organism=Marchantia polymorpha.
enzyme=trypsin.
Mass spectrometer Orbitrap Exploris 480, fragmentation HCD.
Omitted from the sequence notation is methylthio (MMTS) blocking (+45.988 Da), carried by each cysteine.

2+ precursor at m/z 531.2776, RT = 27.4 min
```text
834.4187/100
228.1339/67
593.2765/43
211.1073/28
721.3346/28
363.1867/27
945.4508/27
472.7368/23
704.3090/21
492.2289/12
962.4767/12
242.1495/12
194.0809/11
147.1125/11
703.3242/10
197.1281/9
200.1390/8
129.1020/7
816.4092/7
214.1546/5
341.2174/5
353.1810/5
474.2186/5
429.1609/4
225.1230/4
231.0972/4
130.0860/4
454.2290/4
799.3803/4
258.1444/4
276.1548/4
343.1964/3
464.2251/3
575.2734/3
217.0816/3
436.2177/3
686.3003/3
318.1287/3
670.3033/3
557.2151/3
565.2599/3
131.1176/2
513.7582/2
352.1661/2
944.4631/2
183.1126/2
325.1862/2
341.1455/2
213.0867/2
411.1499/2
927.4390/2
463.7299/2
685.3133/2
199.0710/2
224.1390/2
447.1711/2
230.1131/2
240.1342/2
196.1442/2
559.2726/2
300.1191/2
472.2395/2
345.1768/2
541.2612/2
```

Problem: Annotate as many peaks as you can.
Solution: 147.1125 = y1 | 276.1548 = y2 | 363.1867 = y3 | 492.2289 = y4 | 593.2765 = y5 | 721.3346 = y6 | 834.4187 = y7 | 962.4767 = y8 | 228.1339 = b2 | 341.2174 = b3 | 129.1020 = y1-H2O | 130.0860 = y1-NH3 | 258.1444 = y2-H2O | 345.1768 = y3-H2O | 474.2186 = y4-H2O | 703.3242 = y6-H2O | 704.3090 = y6-NH3 | 352.1661 = y6-H2O^2+ | 816.4092 = y7-H2O | 944.4631 = y8-H2O | 945.4508 = y8-NH3 | 472.7368 = y8-H2O^2+ | 211.1073 = b2-NH3 | 200.1390 = a2 | 199.0710 = ES-H2O internal | 213.0867 = TE-H2O internal | 214.1546 = QL-CO internal | 217.0816 = ES internal | 230.1131 = QT internal | 231.0972 = TE internal | 242.1495 = QL internal | 300.1191 = TES-H2O internal | 318.1287 = TES internal | 325.1862 = LQT-H2O internal | 343.1964 = LQT internal | 447.1711 = TESE internal | 472.2395 = LQTE internal

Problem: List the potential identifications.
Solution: VQLQTESEK (confidence 99%)

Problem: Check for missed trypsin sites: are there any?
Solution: No site was missed.

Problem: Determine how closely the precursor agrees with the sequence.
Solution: The expected m/z is 531.2773, making the error +0.6 ppm.